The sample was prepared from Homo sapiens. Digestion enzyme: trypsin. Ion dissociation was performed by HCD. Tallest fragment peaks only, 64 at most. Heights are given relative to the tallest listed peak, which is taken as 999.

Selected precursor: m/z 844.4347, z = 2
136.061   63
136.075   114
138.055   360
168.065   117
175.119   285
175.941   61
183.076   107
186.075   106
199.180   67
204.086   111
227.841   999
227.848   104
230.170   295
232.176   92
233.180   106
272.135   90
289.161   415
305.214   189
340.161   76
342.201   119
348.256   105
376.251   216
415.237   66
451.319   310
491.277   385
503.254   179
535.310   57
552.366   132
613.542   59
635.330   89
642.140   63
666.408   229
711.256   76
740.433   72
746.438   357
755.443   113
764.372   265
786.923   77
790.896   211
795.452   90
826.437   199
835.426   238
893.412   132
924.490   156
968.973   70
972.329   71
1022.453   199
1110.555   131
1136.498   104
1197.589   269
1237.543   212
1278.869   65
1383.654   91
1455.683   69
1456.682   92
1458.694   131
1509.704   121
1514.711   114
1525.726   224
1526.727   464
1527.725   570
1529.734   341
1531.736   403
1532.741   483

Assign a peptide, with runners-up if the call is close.
[TMTpro]-ADSGEEENTK[TMTpro]
How sure: almost certain, 99%

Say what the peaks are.
451.32 y1; 552.37 y2; 666.41 y3; 795.45 y4; 924.49 y5; 1110.56 y7; 1197.59 y8; 376.25 b1; 491.28 b2; 635.33 b4; 764.37 b5; 893.41 b6; 1022.45 b7; 1136.50 b8; 1237.54 b9; 348.26 a1; 835.43 parent-H2O^2; 305.21 cleaved tag

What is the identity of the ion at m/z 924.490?
The peak at m/z 924.490 comes from y5, that is, the last 5 residues (EENTK), charge 1+.

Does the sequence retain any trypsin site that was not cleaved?
No.

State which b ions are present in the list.
b1, b2, b4, b5, b6, b7, b8 and b9.

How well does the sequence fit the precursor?
Theory gives m/z 844.4352; the error is then -0.5 ppm.